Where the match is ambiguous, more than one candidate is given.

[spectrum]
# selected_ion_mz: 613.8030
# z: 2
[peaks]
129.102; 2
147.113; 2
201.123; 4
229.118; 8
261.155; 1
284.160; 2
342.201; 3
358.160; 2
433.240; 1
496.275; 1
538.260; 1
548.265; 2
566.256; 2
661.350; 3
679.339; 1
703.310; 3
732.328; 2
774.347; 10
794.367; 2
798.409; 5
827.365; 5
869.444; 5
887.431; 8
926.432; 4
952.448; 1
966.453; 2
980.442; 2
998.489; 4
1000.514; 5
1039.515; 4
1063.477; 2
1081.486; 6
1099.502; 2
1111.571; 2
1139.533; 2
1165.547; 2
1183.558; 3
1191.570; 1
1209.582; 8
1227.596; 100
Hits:
1) DLEAHIDTANK (confidence 0.99)
Mods: none
Elemental formula: C51H83N15O20
Calculated mass: 1225.5939 Da
Intensity explained: 22%
Source protein: Myosin-9 (Myh9, Q8VDD5)
Location: 1621-1631
Neutral mass: 1225.591 Da
Assigned peaks: 129.102 = y1-H2O | 147.113 = y1 | 201.123 = a2 | 229.118 = b2 | 261.155 = y2 | 358.160 = b3 | 433.240 = y4 | 538.260 = a5 | 548.265 = y5 | 566.256 = b5 | 661.350 = y6 | 679.339 = b6 | 794.367 = b7 | 798.409 = y7 | 869.444 = y8 | 966.453 = b9 | 998.489 = y9 | 1111.571 = y10

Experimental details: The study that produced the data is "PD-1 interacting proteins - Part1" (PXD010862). The analysed material came from Mus musculus. Sample details: material: CD4+ effector T cells; extract: Strep-Tactin affinity purification of PD-1 complexes. The proteins underwent trypsin digestion. Run on Orbitrap Fusion Lumos. Charge deconvolution was applied to those fragments whose charge was readable.